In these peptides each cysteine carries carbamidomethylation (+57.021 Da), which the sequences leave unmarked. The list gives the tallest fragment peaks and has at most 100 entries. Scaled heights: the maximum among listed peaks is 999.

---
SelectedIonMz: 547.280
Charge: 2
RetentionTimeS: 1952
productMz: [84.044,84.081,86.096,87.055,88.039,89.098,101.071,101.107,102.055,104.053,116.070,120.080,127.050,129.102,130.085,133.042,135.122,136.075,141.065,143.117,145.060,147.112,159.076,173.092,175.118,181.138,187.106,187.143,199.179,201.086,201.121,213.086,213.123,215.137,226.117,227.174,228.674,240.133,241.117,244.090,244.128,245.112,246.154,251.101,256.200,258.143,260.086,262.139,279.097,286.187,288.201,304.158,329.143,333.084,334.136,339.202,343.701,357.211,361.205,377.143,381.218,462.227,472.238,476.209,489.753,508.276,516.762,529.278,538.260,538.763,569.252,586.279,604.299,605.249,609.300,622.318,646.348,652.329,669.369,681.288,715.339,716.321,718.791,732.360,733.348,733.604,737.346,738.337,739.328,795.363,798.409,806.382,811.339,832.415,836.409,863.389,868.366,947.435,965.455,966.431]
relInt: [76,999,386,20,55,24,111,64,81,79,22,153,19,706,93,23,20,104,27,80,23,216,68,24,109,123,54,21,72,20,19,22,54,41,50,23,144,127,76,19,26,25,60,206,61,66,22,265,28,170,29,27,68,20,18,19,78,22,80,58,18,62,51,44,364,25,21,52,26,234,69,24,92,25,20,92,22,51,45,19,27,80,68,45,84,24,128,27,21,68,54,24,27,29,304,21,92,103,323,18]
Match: KEVDNFVDK
How sure: 99%
Molecular formula: C48H76N12O17
Monoisotopic mass: 1092.5451 Da
Bonds covered: 8 of 8
Source protein: Coatomer subunit delta (ARCN1, P48444)
Position in protein: 233-241
Measured neutral mass: 1092.545 Da
Fragment assignments: 147.112 is y1 | 262.139 is y2 | 361.205 is y3 | 508.276 is y4 | 622.318 is y5 | 737.346 is y6 | 836.409 is y7 | 965.455 is y8 | 258.143 is b2 | 357.211 is b3 | 472.238 is b4 | 586.279 is b5 | 733.348 is b6 | 832.415 is b7 | 947.435 is b8 | 129.102 is y1-18 | 130.085 is y1-17 | 244.128 is y2-18 | 245.112 is y2-17 | 604.299 is y5-18 | 240.133 is b2-18 | 241.117 is b2-17 | 339.202 is b3-18 | 569.252 is b5-17 | 715.339 is b6-18 | 716.321 is b6-17 | 101.107 is a1 | 538.763 is parent-17^2+ | 329.143 is int(VDN) | 377.143 is int(DNF) | 476.209 is int(VDNF) | 84.044 is E-18 immonium | 84.081 is K-17 immonium | 87.055 is N immonium | 88.039 is D immonium | 102.055 is E immonium | 120.080 is F immonium

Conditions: Derived from Homo sapiens. Sample details: strain: HCA2-hTert; material: primary fibroblasts; genotype: ATG7 knockout; treatment: heavy SILAC labeling (13C6 Arg, 13C6 Lys); time: 2 days of labeling; medium: SILAC MEM with 15% dialyzed FBS; setting: confluent quiescent culture. Fragmentation = HCD.